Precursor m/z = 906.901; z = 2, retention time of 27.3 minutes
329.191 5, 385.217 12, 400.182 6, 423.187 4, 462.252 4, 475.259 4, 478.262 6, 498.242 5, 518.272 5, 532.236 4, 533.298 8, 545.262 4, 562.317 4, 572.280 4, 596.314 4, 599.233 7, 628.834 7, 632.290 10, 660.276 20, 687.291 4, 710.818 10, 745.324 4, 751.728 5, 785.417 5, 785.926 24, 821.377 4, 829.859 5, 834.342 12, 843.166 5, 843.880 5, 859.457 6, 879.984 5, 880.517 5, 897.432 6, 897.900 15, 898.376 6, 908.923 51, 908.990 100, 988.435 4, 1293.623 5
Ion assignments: 385.217 (y3), 660.276 (b5), 988.435 (y9-H2O), 897.900 (parent-H2O++), 898.376 (parent-NH3++)
Putative peptide: (+26.02)-FGYHEFASNYADHTK [0.25] or another sequence or form [0.75]

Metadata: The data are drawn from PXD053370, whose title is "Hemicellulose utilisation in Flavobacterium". Source species: Flavobacterium sp. F52. Conditions of this sample: strain: DSM2064 (UW101); material: whole cells; medium: minimal A medium with xyloglucan. Digest: trypsin. Instrument | Orbitrap Fusion.